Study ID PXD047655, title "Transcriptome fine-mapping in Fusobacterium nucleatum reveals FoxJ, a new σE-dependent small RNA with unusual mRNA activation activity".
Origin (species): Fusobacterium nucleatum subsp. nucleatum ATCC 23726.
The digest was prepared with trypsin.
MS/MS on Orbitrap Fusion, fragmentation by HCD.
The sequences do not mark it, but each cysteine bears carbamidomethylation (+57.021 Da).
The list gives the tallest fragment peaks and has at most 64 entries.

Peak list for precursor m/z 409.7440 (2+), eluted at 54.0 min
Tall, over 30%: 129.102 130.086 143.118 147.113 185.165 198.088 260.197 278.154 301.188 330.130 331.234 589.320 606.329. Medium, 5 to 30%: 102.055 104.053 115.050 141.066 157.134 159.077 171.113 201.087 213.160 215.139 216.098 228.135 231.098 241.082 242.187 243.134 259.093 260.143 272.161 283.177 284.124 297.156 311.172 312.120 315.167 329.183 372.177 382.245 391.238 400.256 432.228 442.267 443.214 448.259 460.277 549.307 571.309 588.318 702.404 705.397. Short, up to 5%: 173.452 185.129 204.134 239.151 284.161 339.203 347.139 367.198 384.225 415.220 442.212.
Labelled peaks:
147.113,y_1 +K
278.154,y_2 +M
391.238,y_3 +I
448.259,y_4 +G
549.307,y_5 +T
606.329,y_6 +G
705.397,y_7 +V
213.160,b_2 +LV
129.102,y_1-18
130.086,y_1-17
260.143,y_2-18
588.318,y_6-18
185.165,a_2
242.187,a_3
198.088,internal-GTG-18
216.098,internal-GTG
272.161,internal-TGI
315.167,internal-VGTG
329.183,internal-GTGI
104.053,Imm-M
Matches:
1. LVGTGIMK (confidence 0.99)
Mods: none | Matched intensity: 44% | Bond coverage: 7 of 7 | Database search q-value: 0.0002 | Protein: MORN repeat protein (HMPREF0397_1393, D5RDV8) | Position in protein: 244-251 | Organism: Fusobacterium nucleatum | Stretches of unproven order: none